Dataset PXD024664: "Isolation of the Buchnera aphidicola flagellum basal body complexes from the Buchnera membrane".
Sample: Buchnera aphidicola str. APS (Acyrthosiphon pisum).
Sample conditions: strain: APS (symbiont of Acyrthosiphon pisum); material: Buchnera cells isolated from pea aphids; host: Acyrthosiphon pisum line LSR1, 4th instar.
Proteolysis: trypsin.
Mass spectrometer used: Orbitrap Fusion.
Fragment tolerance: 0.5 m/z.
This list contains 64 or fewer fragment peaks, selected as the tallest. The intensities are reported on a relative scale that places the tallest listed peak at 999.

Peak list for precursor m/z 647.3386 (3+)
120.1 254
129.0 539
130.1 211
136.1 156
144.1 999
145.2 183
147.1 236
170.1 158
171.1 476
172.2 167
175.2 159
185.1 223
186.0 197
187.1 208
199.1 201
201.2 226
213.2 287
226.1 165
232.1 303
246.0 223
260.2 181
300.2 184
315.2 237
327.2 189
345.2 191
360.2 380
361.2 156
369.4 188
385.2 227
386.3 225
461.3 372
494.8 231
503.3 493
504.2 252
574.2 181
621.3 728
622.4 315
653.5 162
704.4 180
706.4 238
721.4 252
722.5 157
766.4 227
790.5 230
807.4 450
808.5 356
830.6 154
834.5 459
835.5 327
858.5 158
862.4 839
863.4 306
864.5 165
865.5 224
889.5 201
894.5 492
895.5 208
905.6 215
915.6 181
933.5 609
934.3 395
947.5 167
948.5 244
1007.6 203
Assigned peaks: 147.1 = y_1; 706.4 = y_6; 807.4 = y_7; 894.5 = y_8; 1007.6 = y_9; 574.2 = b_5; 721.4 = b_6; 834.5 = b_7; 933.5 = b_8; 129.0 = y_1-H2O; 213.2 = b_2-NH3; 120.1 = imm F; 895.5 = y_8 isotope; 934.3 = b_8 isotope
Interpretation: KTNTEFLVLSTTNTQDK
Certainty: high, 99%
PTMs: none; Elemental formula: C83H138N22O31; Precursor mass error: +2.1 ppm; Matched intensity: 27%; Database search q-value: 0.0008; Protein match: DNA-binding protein Fis (fis, P57480); Precursor neutral mass: 1938.994 Da; Order not fixed by the main ion series: K1-E5, T12-D16